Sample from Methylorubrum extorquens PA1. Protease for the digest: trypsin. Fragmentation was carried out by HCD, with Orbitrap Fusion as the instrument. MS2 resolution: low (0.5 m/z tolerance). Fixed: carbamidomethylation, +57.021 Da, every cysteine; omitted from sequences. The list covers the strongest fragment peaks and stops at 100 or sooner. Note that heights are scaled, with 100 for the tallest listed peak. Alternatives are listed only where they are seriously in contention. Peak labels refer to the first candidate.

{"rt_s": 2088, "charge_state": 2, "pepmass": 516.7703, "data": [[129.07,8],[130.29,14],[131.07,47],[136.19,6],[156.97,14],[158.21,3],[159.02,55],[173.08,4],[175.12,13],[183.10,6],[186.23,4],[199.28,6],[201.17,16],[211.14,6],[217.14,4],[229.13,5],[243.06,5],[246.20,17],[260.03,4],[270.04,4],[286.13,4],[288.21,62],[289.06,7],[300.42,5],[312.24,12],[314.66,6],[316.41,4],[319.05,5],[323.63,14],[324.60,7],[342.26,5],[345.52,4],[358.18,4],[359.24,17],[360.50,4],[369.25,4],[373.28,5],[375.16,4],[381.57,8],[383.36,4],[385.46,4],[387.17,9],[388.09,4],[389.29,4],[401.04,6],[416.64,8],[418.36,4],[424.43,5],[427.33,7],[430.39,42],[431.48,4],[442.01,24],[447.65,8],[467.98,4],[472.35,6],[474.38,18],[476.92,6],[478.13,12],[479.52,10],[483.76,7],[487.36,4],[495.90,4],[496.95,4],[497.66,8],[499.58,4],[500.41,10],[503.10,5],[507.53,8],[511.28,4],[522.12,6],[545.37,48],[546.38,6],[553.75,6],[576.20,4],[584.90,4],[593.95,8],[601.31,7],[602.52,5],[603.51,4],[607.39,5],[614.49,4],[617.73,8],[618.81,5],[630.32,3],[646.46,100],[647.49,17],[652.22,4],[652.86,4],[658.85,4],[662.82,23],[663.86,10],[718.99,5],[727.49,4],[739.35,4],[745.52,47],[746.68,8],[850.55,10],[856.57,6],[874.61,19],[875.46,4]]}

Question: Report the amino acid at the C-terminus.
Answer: It is arginine (R).

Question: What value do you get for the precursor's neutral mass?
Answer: Result 1031.526 Da; calc: (m/z − 1.00728) × 2.

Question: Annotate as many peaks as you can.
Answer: 175.12 y1; 246.20 y2; 430.39 y4; 545.37 y5; 646.46 y6; 745.52 y7; 874.61 y8; 159.02 b2; 288.21 b3; 387.17 b4; 342.26 y3-NH3; 727.49 y7-H2O; 856.57 y8-H2O; 369.25 b4-H2O; 131.07 a2; 359.24 y3 or a4; 431.48 y4 13C; 546.38 y5 13C; 647.49 y6 13C; 746.68 y7 13C; 875.46 y8 13C

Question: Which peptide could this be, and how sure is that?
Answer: {"SAEVTDALAR": "99%"}

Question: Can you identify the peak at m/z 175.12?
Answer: What appears at m/z 175.12 is y1, namely the last residue (R), charge 1+.